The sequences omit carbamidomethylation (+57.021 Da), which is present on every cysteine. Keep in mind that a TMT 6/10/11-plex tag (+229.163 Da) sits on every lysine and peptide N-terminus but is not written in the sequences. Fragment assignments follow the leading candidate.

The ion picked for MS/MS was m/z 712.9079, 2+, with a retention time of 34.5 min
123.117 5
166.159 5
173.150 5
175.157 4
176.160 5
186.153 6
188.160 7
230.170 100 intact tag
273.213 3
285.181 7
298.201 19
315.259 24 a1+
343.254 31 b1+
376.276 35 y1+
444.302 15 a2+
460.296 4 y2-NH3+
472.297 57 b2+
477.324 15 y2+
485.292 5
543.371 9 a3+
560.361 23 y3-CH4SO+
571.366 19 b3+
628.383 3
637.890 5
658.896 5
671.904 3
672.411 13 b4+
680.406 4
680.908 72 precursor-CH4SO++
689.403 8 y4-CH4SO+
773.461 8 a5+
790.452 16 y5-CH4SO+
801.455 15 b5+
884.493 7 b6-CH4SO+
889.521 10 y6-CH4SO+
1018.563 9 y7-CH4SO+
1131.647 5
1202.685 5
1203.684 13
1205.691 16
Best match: LEVTEM[Oxidation]TK (confidence 0.99)
Calculated mass: 1423.7998 Da
Error: +1.0 ppm
Intensity explained: 79%
Protein: Titin (Ttn, A2ASS6)
Location: 20594-20601
Organism: Mus musculus
Measured neutral mass: 1423.801 Da
Residues the ladder does not order: none

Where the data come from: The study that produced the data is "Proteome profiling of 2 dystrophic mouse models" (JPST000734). Source organism: Mus musculus. Sample conditions: strain: C57BL/6 background; material: tibialis anterior muscle; health: mixed: healthy and Duchenne muscular dystrophy models; multiplexed genotypes: wild type, mdx, mdx52 (3 mice each); fraction: IEF fraction 47. Peptides were generated by digestion with trypsin. Instrument = Q Exactive; fragmentation = HCD.